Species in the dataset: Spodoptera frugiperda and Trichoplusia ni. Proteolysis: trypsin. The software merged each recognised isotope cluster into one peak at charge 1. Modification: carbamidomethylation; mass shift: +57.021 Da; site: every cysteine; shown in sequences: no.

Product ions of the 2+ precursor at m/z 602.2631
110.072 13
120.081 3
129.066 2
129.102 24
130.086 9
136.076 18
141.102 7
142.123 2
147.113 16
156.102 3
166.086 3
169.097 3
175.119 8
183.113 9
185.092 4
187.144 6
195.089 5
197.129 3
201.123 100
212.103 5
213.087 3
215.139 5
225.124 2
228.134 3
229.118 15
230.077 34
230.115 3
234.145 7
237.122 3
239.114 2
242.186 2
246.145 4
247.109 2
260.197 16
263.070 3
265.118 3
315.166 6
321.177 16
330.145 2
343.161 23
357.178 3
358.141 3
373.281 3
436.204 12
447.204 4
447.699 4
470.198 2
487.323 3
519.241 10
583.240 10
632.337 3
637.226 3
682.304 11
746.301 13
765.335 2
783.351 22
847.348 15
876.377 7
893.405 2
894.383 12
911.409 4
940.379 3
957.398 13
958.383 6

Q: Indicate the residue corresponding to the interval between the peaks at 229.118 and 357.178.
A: Spacing 128.060 -> glutamine (Q), residue mass 128.059.

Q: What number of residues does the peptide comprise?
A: Length: 10 residues.

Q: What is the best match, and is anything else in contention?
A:
1. DLQTYM[+15.9949]DSSK (99%)

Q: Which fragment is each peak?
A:
a2	201.123
y1-H2O	129.102
y7-CH4SO	783.351
Y immonium	136.076
y1	147.113
y3	321.177
b2	229.118
y7	847.348
y6	746.301
y8-H2O	957.398
y4	436.204
y6-CH4SO	682.304
y5	583.240
y5-CH4SO	519.241
y1-NH3	130.086
y2	234.145
y8-NH3	958.383
internal QT-H2O	212.103
y8-CH4SO	911.409
internal M[+15.9949]D	263.070
internal TY-CO	237.122
internal QT	230.115
b3	357.178
internal TY	265.118
internal TY-H2O	247.109

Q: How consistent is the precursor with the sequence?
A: The mass error is -0.7 ppm, as the calculated m/z is 602.2635.

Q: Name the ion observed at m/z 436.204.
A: The peak at m/z 436.204 comes from y4, that is, the last 4 residues (DSSK), charge 1+.

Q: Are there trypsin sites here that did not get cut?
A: Zero.